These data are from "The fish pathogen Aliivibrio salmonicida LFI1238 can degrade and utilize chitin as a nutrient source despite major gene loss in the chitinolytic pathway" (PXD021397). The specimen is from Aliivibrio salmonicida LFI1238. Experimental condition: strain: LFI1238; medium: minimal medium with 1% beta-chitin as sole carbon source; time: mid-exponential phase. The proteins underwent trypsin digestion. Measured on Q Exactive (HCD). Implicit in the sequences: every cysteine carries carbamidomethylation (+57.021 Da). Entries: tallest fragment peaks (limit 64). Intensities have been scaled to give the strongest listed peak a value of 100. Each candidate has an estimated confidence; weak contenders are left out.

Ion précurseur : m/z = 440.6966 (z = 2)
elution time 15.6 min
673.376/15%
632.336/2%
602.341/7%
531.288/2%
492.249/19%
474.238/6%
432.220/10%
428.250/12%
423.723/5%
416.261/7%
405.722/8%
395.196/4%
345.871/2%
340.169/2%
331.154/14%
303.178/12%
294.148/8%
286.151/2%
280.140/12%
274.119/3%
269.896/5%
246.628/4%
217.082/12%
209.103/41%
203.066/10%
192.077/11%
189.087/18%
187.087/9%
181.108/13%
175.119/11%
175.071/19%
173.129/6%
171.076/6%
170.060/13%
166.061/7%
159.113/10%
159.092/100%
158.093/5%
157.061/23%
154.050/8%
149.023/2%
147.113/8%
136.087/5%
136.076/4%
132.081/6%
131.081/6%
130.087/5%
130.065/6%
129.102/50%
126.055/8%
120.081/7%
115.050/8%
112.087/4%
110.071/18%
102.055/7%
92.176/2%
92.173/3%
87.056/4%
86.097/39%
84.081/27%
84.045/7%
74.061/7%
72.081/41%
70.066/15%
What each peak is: 147.113 = y1 +K, 294.148 = y2 +M[Oxidation], 395.196 = y3 +T, 492.249 = y4 +P, 246.628 = y4(2+), 203.066 = b2 +SD, 129.102 = y1-H2O, 130.087 = y1-NH3, 428.250 = y4-CH4SO, 474.238 = y4-H2O, 331.154 = y5-NH3(2+), 175.071 = a2, 70.066 = immonium P, 74.061 = immonium T, 84.081 = immonium K-NH3, 159.092 = immonium W
Top hit: SDWPTM[Oxidation]K
Estimated confidence: 99%
Theoretical neutral mass: 879.3797 Da
Intensity explained: 40%
Backbone bonds with an ion: 5 of 6
From protein: N5-carboxyaminoimidazole ribonucleotide mutase (purE, B6EP27)
Measured neutral mass: 879.379 Da